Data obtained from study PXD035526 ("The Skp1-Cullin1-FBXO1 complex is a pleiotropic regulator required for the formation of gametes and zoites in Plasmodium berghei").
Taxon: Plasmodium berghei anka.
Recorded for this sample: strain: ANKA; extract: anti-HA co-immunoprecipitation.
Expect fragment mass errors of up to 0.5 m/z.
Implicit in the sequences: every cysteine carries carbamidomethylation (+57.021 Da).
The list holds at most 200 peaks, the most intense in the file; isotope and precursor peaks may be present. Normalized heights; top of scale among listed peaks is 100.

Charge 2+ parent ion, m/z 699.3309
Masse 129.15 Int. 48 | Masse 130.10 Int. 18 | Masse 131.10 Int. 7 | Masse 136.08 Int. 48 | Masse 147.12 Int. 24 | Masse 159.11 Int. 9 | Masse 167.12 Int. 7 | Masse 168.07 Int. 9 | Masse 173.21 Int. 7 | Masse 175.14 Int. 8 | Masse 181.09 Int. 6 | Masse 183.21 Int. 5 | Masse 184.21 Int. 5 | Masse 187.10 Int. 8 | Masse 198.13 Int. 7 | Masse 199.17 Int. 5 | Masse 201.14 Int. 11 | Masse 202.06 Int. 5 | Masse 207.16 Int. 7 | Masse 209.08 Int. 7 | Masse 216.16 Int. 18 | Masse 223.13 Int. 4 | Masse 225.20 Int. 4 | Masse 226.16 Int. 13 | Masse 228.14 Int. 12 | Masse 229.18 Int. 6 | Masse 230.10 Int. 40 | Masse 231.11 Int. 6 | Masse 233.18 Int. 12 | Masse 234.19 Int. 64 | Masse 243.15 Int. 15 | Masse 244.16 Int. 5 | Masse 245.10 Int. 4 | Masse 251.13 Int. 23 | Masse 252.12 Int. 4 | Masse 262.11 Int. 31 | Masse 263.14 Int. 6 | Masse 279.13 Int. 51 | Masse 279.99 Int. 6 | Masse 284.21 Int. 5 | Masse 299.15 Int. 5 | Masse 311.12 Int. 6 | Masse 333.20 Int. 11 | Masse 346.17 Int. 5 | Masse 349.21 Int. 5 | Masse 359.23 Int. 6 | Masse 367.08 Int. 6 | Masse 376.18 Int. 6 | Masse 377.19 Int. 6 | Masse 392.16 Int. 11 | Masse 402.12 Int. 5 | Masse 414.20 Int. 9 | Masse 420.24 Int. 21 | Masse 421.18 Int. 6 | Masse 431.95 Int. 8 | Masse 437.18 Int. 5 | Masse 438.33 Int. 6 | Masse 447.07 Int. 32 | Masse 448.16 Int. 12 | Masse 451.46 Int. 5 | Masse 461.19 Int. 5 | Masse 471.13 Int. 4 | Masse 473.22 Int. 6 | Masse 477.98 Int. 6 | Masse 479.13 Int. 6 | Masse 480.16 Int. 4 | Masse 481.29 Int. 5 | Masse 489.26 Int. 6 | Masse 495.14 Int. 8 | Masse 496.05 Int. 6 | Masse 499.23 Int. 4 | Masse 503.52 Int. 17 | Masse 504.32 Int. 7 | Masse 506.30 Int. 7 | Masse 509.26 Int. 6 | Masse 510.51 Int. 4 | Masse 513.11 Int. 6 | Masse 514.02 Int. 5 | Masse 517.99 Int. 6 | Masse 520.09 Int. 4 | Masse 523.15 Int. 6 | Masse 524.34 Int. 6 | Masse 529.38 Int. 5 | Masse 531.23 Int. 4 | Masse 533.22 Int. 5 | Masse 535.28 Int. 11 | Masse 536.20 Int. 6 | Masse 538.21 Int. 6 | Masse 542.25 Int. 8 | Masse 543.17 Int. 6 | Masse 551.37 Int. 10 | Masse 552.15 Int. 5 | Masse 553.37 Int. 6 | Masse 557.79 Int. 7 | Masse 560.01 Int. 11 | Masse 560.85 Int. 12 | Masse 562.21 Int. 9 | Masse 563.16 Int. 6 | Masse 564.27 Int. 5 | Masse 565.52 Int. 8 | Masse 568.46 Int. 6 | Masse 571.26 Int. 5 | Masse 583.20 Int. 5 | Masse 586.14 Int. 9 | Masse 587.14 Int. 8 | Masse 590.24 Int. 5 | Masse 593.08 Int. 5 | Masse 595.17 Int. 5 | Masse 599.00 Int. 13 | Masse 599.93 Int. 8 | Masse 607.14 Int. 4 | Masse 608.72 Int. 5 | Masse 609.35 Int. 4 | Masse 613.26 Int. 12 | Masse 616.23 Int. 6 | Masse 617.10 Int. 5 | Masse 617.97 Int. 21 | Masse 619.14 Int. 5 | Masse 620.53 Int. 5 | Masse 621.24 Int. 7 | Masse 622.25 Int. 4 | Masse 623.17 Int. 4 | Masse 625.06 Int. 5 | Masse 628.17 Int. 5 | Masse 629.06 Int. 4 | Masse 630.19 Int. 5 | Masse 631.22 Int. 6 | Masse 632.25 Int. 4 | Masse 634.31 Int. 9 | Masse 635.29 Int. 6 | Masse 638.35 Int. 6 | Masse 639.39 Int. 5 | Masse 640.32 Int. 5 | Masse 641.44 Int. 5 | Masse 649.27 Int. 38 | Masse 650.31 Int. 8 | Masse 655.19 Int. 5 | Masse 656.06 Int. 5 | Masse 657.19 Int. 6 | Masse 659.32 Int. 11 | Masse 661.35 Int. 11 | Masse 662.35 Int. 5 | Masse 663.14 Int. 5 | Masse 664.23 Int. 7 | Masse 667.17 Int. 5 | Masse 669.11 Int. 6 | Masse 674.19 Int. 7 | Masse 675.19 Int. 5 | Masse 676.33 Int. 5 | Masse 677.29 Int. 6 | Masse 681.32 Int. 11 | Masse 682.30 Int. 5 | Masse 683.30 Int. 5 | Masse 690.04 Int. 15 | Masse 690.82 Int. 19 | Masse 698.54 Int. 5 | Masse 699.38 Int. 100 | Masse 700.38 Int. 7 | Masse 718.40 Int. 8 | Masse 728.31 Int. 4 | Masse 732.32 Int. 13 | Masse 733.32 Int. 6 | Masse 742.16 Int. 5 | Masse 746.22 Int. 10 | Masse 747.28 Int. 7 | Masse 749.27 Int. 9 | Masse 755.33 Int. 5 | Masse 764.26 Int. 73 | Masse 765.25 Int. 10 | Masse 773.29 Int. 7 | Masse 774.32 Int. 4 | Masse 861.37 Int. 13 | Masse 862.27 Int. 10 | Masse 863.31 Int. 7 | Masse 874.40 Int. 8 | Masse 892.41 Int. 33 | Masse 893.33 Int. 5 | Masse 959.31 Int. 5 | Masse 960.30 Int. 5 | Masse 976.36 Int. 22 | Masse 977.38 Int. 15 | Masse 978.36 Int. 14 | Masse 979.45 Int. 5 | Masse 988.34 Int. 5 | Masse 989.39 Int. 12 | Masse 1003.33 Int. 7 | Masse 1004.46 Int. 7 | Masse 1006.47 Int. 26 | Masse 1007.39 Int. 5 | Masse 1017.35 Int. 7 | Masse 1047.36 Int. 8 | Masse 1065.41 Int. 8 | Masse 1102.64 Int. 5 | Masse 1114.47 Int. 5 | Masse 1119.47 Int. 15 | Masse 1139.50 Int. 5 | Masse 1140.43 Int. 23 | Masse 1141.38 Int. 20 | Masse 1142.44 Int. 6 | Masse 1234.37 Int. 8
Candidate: YDINKN(deam)NDSVSK (confidence 0.85); YDINKNN(deam)DSVSK (confidence 0.10)
Mods: deamidation on N6
Formula: C58H92N16O24
Monoisotopic mass: 1396.6470 Da
Share of listed intensity explained: 30%
Observed mass: 1396.647 Da
Order not fixed by the main ion series: Y1-D2
Peak labels (first sequence): 764.26 = y7; 234.19 = y2; 279.13 = b2; 129.15 = y1-H2O; 649.27 = y6; 892.41 = y8; 447.07 = y8++; 1006.47 = y9; 147.12 = y1; 251.13 = a2; 420.24 = y4; 216.16 = y2-H2O; 1119.47 = y10; 732.32 = b6-NH3; 535.28 = y5; 333.20 = y3; 392.16 = b3; 765.25 = y7 isotope; 634.31 = b5; 749.27 = b6; 874.40 = y8-H2O; 650.31 = y6 isotope; 1065.41 = b9; 506.30 = b4; 489.26 = b4-NH3; 733.32 = b6-NH3 isotope; 616.23 = b5-H2O; 421.18 = y4 isotope; 893.33 = y8 isotope; 1007.39 = y9 isotope